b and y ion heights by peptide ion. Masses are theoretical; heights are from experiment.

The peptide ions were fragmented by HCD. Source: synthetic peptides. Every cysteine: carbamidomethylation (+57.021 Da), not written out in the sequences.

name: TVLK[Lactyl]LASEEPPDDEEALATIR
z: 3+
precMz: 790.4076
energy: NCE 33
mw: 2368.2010
ms2:
  - [175.119, 23, "y1"]
  - [201.123, 15, "b2"]
  - [288.203, 5, "y2"]
  - [314.207, 11, "b3"]
  - [389.251, 8, "y3"]
  - [460.288, 14, "y4"]
  - [514.324, 9, "b4"]
  - [573.372, 10, "y5"]
  - [615.304, 20, "y11^2"]
  - [627.408, 4, "b5"]
  - [644.409, 16, "y6"]
  - [663.830, 100, "y12^2"]
  - [698.445, 6, "b6"]
  - [773.452, 12, "y7"]
  - [902.494, 8, "y8"]
  - [1017.521, 17, "y9"]
  - [1043.562, 4, "b9"]
  - [1132.548, 15, "y10"]
  - [1229.601, 39, "y11"]
  - [1326.654, 13, "y12"]

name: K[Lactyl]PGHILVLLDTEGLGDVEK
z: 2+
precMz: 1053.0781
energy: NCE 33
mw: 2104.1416
ms2:
  - [147.113, 36, "y1"]
  - [276.155, 48, "y2"]
  - [298.176, 28, "b2"]
  - [355.198, 30, "b3"]
  - [375.224, 36, "y3"]
  - [490.251, 18, "y4"]
  - [492.257, 100, "b4"]
  - [547.272, 63, "y5"]
  - [605.341, 87, "b5"]
  - [717.378, 78, "y7"]
  - [718.425, 51, "b6"]
  - [817.493, 67, "b7"]
  - [846.420, 13, "y8"]
  - [875.983, 12, "y16^2"]
  - [930.577, 39, "b8"]
  - [947.468, 69, "y9"]
  - [953.020, 14, "y18^2"]
  - [1043.661, 27, "b9"]
  - [1062.495, 38, "y10"]
  - [1158.688, 19, "b10"]
  - [1175.579, 41, "y11"]
  - [1288.663, 78, "y12"]
  - [1387.731, 51, "y13"]
  - [1445.800, 19, "b13"]
  - [1500.816, 55, "y14"]
  - [1613.900, 43, "y15"]
  - [1730.932, 13, "b16"]

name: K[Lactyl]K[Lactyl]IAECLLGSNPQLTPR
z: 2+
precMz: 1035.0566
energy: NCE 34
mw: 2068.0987
ms2:
  - [175.119, 100, "y1"]
  - [272.172, 19, "y2"]
  - [622.831, 36, "b10^2"]
  - [969.511, 44, "y9"]

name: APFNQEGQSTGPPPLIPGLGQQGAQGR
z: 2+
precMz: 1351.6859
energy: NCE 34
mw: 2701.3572
ms2:
  - [175.119, 10, "y1"]
  - [430.208, 3, "b4"]
  - [488.258, 5, "y5"]
  - [801.396, 11, "y8"]
  - [971.502, 5, "y10"]
  - [1068.554, 100, "y11"]
  - [1181.639, 15, "y12"]
  - [1488.828, 13, "y15"]
  - [1585.881, 15, "y16"]
  - [1642.902, 10, "y17"]

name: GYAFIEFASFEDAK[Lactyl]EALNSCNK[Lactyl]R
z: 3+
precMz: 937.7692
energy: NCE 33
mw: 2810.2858
ms2:
  - [175.119, 71, "y1"]
  - [221.092, 65, "b2"]
  - [292.129, 100, "b3"]
  - [375.235, 28, "y2"]
  - [439.198, 36, "b4"]
  - [489.278, 53, "y3"]
  - [517.756, 7, "y8^2"]
  - [552.282, 15, "b5"]
  - [681.324, 10, "b6"]
  - [828.393, 11, "b7"]
  - [889.401, 8, "b15^2"]
  - [899.430, 12, "b8"]
  - [1262.573, 6, "b11"]

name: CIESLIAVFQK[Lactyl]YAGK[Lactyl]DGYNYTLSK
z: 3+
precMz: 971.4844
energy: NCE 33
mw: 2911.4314
ms2:
  - [147.113, 26, "y1"]
  - [234.145, 83, "y2"]
  - [347.229, 41, "y3"]
  - [448.277, 50, "y4"]
  - [603.281, 8, "b5"]
  - [611.340, 31, "y5"]
  - [725.383, 51, "y6"]
  - [787.402, 10, "b7"]
  - [888.446, 22, "y7"]
  - [945.468, 64, "y8"]
  - [1060.495, 90, "y9"]
  - [1260.611, 15, "y10"]
  - [1317.632, 100, "y11"]
  - [1388.669, 64, "y12"]
  - [1551.733, 39, "y13"]

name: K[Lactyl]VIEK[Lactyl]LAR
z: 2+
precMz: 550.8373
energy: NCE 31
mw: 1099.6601
ms2:
  - [175.119, 36, "y1"]
  - [246.156, 8, "y2"]
  - [300.192, 30, "b2"]
  - [344.703, 1, "y5^2"]
  - [359.240, 7, "y3"]
  - [371.721, 1, "b5^2"]
  - [413.276, 4, "b3"]
  - [542.318, 5, "b4"]
  - [559.356, 13, "y4"]
  - [688.399, 30, "y5"]
  - [801.483, 100, "y6"]
  - [855.519, 1, "b6"]
  - [900.551, 21, "y7"]
  - [926.556, 1, "b7"]

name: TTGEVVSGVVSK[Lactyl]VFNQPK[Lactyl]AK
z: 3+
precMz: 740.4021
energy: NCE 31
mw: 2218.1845
ms2:
  - [147.113, 53, "y1"]
  - [203.103, 36, "b2"]
  - [218.150, 11, "y2"]
  - [389.167, 7, "b4"]
  - [515.319, 100, "y4"]
  - [587.304, 31, "b6"]
  - [643.377, 5, "y5"]
  - [695.390, 9, "y11^2"]
  - [731.357, 29, "b8"]
  - [757.420, 49, "y6"]
  - [788.914, 3, "b15^2"]
  - [830.425, 20, "b9"]
  - [904.489, 65, "y7"]
  - [929.494, 14, "b10"]
  - [1003.557, 27, "y8"]
  - [1009.052, 5, "y18^2"]
  - [1016.526, 3, "b11"]
  - [1059.576, 1, "y19^2"]
  - [1203.673, 7, "y9"]
  - [1290.705, 17, "y10"]

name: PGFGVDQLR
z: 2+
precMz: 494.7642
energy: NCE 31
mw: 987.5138
ms2:
  - [155.081, 100, "b2"]
  - [175.119, 97, "y1"]
  - [288.203, 9, "y2"]
  - [302.150, 13, "b3"]
  - [359.171, 16, "b4"]
  - [416.262, 38, "y3"]
  - [417.727, 1, "y7^2"]
  - [446.238, 2, "y8^2"]
  - [531.289, 37, "y4"]
  - [630.357, 14, "y5"]
  - [687.378, 75, "y6"]
  - [701.325, 2, "b7"]
  - [834.447, 39, "y7"]
  - [891.468, 99, "y8"]